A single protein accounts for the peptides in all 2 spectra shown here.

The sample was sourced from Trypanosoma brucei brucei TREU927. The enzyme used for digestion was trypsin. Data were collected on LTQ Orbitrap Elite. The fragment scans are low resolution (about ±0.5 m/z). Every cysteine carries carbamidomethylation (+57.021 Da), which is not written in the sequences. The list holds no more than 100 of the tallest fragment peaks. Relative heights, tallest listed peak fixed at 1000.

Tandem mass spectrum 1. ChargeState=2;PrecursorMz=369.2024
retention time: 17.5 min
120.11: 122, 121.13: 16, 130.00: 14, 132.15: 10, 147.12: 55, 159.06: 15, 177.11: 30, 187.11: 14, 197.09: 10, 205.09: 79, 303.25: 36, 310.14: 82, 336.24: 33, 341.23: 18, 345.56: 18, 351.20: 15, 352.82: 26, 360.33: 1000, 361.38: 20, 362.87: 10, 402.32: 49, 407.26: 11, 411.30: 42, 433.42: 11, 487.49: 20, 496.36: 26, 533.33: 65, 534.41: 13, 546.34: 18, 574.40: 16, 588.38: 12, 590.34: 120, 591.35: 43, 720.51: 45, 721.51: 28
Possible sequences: {"FGMVGVK": "confident, 98%"}
Annotated peaks: 360.33 parent-H2O(2+); 590.34 y6; 205.09 b2; 533.33 y5; 147.12 y1; 402.32 y4; 591.35 b6; 303.25 y3; 336.24 b3; 177.11 a2; 534.41 y5 13C

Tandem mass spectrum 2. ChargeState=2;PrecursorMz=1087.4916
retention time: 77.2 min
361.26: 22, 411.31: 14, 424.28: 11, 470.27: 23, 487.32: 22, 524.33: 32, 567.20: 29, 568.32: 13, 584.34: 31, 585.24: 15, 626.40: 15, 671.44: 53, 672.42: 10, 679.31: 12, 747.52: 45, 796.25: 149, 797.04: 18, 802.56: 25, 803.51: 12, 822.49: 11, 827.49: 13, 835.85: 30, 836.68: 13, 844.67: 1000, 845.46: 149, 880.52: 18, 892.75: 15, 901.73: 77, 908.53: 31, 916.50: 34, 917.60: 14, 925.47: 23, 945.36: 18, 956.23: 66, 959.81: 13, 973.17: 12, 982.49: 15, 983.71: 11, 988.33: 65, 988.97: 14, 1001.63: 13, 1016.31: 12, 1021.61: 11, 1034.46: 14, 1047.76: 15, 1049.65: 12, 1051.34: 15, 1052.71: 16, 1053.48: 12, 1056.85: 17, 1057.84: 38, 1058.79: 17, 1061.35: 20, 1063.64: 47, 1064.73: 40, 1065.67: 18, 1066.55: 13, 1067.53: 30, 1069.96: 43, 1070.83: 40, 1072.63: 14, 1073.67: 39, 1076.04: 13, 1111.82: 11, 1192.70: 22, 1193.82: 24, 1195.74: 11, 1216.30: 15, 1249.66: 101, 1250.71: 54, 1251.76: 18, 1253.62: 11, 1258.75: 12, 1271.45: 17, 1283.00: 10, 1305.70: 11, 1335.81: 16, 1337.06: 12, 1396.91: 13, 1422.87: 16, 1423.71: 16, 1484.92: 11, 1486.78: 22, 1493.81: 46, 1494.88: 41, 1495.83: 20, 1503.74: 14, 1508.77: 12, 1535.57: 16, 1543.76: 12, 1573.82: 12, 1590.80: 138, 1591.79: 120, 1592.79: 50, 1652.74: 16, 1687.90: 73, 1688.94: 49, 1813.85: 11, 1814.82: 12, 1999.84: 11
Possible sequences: {"AWDNPPPFGEFNMFYSVR": "confident, 99%"}
Annotated peaks: 844.67 y14(2+); 796.25 y13(2+); 1590.80 y13; 1591.79 y13 13C; 1249.66 y10; 901.73 y15(2+); 1687.90 y14; 1250.71 y10 13C; 671.44 y5; 1688.94 y14 13C; 1063.64 y8; 1493.81 y12; 747.52 y12(2+); 1494.88 y12 13C; 916.50 y7; 524.33 y4; 908.53 b8-NH3; 584.34 b5; 567.20 b5-NH3; 802.56 y6; 470.27 b4-NH3; 925.47 b8; 1192.70 y9; 1486.78 b13-NH3; 487.32 b4; 361.26 y3; 585.24 b5 13C; 917.60 y7 13C; 568.32 b5-NH3 13C; 803.51 y6 13C; 672.42 y5 13C

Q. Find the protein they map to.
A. Large ribosomal subunit protein uL3m (Tb03.5L5.850, Q580R4).

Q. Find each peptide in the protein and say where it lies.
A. AWDNPPPFGEFNMFYSVR (120-137), FGMVGVK (138-144).

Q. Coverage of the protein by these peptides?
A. Of 473 residues, they cover 25 (5%).